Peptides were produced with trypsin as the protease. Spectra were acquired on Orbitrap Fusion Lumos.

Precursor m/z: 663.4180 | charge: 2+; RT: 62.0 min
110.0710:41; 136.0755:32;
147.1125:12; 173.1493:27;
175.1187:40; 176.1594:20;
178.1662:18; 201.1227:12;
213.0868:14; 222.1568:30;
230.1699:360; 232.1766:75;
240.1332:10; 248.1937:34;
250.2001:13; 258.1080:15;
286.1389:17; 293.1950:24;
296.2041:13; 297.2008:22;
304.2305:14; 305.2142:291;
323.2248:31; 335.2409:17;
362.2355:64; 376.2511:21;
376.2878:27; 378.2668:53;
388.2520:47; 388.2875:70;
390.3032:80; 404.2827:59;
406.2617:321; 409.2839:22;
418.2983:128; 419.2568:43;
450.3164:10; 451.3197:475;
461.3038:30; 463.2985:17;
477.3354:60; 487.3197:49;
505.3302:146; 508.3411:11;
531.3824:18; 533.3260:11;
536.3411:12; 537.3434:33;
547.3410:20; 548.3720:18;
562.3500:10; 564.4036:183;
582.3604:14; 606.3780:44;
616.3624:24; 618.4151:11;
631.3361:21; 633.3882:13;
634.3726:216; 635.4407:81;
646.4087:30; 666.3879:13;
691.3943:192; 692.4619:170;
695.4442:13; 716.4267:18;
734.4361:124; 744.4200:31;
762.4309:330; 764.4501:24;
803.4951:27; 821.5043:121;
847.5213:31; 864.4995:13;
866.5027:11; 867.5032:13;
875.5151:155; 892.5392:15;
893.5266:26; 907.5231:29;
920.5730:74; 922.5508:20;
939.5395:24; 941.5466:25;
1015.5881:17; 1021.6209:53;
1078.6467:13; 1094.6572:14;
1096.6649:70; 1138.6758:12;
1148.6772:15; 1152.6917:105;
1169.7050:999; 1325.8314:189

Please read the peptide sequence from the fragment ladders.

The precursor ion at m/z 663.4180 carries charge 2+, so its neutral mass is 1324.821 Da.

y fragments, read from the C-terminus, starting with one water and one proton (19.018):
y1 451.3197: +432.3019 = K(+304.21)
y2 564.4036: +113.0839 = L/I
y3 635.4407: +71.0371 = A
y4 692.4619: +57.0212 = G
y5 821.5043: +129.0424 = E
y6 920.5730: +99.0687 = V
Gap between the last y ion and the whole peptide (MH+): 405.26 = T with the terminal +304.21

b series, reading in from the N-terminus, initial value a proton (1.007):
b1 406.2617: +405.2544 = T with the terminal +304.21
b2 505.3302: +99.0685 = V
b3 634.3726: +129.0424 = E
b4 691.3943: +57.0217 = G
b5 762.4309: +71.0366 = A
b6 875.5151: +113.0842 = L/I
From the end of the b ladder to the whole peptide (MH+, less water): 432.30 = K(+304.21)

The matched sequence, [TMTpro]-TVEGALK[TMTpro], has a theoretical mass of 1324.821 Da. Caveat: nothing in these steps tells L from I.

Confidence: 0.99
What each peak is:
ion	m/z
int EGA	258.1080
int VEG	286.1389
tag ion	305.2142
a_1	378.2668
b_1	406.2617
y_1	451.3197
a_2	477.3354
b_2-H2O	487.3197
b_2	505.3302
y_2	564.4036
a_3	606.3780
b_3-H2O	616.3624
y_3-NH3	618.4151
b_3	634.3726
y_3	635.4407
b_4	691.3943
y_4	692.4619
a_5	734.4361
b_5-H2O	744.4200
b_5	762.4309
y_5-H2O	803.4951
y_5	821.5043
a_6	847.5213
b_6	875.5151
y_6	920.5730
p	1325.8314